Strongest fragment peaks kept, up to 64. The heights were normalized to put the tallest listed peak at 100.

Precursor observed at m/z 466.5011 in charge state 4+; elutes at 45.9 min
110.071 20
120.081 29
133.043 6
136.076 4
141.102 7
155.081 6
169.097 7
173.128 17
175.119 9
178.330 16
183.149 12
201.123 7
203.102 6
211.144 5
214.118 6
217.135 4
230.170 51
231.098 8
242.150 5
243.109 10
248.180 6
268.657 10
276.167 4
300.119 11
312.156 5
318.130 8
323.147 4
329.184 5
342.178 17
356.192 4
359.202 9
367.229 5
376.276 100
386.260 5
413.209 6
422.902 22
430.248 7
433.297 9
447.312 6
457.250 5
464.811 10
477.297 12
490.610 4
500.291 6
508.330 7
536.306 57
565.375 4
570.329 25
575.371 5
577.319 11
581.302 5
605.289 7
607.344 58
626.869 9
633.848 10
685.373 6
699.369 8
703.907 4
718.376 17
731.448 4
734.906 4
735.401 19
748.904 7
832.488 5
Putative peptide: VNQIGSVTESLQAC(cam)K(tmt) (confidence 60%); else VNQIGSVTESIQAC(cam)K(tmt) (confidence 30%)
The I/L forms fit the peaks equally well.
Interpreted peaks under the best match: 133.043 -> immonium C(cam), 214.118 -> b2+, 230.170 -> whole tag, 268.657 -> y2++, 300.119 -> internal TES-H2O, 318.130 -> internal TES, 329.184 -> internal SLQ, 342.178 -> b3+, 356.192 -> internal NQI, 376.276 -> y1+, 536.306 -> y2+, 581.302 -> b6-H2O+, 607.344 -> y3+, 718.376 -> y4-NH3+, 735.401 -> y4+

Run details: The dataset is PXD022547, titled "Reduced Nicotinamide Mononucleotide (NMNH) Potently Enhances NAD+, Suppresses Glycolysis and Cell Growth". The sample comes from Homo sapiens. Conditions of this sample: material: cultured cells. Protein digestion was performed with trypsin. MS2 spectra: HCD, acquired on Orbitrap Fusion Lumos.